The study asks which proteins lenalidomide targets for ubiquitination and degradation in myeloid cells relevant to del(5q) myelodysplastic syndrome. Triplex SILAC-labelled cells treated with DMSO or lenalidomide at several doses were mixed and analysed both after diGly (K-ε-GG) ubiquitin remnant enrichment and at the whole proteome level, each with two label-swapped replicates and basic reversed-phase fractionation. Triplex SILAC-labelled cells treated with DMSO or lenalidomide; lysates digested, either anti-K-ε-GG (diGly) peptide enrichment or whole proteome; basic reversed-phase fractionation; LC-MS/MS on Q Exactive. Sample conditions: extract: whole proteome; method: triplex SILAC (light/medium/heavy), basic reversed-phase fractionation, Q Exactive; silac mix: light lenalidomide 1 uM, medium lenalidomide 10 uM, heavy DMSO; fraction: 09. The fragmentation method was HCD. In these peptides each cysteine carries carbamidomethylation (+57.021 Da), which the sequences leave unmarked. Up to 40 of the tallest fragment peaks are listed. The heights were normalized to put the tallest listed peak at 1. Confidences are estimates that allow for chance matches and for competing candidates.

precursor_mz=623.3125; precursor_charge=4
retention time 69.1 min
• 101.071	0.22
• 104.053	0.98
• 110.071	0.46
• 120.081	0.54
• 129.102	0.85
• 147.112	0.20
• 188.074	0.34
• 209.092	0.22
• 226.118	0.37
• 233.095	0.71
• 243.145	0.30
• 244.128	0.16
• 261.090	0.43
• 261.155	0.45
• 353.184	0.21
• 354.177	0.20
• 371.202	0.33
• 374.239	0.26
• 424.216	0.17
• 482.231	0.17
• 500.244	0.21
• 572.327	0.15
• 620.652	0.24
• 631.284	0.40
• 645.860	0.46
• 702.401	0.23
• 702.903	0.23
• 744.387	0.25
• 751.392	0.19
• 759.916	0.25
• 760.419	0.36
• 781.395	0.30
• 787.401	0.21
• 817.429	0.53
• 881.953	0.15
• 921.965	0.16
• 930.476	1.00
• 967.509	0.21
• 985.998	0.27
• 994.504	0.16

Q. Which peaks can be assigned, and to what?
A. 101.071 [imm Q], 104.053 [imm M], 120.081 [imm F], 129.102 [y1-H2O], 147.112 [y1], 226.118 [int. QP], 233.095 [a2], 243.145 [y2-H2O], 244.128 [y2-NH3], 261.090 [b2], 261.155 [y2], 371.202 [int. NKQ], 374.239 [y3], 500.244 [int. ENKQ], 572.327 [y10++], 620.652 [y16+++], 631.284 [b5], 645.860 [y11++], 702.401 [y12++], 702.903 [y12++ M+1], 759.916 [y13++], 760.419 [y13++ M+1], 817.429 [y14++], 881.953 [y15++], 921.965 [y16-NH3++], 930.476 [y16++], 985.998 [y17-NH3++], 994.504 [y17++]

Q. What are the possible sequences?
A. {"MENKQPEDDLFDRLNTGILNK": 0.99}